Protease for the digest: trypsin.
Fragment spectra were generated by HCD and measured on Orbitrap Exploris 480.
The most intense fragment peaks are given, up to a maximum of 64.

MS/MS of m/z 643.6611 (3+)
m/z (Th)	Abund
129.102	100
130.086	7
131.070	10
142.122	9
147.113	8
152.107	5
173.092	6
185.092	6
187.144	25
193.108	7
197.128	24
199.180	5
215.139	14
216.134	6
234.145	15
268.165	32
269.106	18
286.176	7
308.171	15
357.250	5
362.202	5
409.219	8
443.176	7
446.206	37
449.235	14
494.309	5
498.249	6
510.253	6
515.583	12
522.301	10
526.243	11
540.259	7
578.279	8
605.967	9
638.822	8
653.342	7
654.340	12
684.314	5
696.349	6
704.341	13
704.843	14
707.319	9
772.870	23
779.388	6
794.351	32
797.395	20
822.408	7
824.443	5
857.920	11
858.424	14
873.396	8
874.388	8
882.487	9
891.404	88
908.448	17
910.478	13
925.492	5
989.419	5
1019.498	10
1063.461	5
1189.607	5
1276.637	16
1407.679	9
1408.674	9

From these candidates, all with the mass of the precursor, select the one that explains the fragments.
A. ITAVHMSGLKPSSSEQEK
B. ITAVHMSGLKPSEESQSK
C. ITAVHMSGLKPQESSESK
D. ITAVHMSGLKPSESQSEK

Answer: B
Per candidate, the matched b and y ions number 22 for A, 26 for B, 22 for C and 23 for D.

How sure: confident, 99%
Ions assigned: 129.102 y1-18; 130.086 y1-17; 147.113 y1; 173.092 y3-17(2+); 185.092 int. PS; 187.144 a2; 197.128 b2-18; 215.139 b2; 216.134 y2-18; 234.145 y2; 268.165 b3-18; 269.106 int. HM; 286.176 b3; 308.171 int. AVH; 362.202 y3; 409.219 int. TAVH; 443.176 int. PSEE; 446.206 y8(2+); 449.235 y4; 494.309 a5; 510.253 y9(2+); 522.301 b5; 578.279 y5; 605.967 y17(3+); 638.822 y12(2+); 653.342 b6; 704.341 y13(2+); 704.843 y13(2+) iso1; 707.319 y6; 772.870 y14(2+); 779.388 b8-18; 794.351 y7; 797.395 b8; 822.408 y15(2+); 857.920 y16(2+); 858.424 y16(2+) iso1; 873.396 y8-18; 882.487 a9; 891.404 y8; 908.448 y17(2+); 910.478 b9; 1019.498 y9; 1189.607 y11; 1276.637 y12; 1407.679 y13; 1408.674 y13 iso1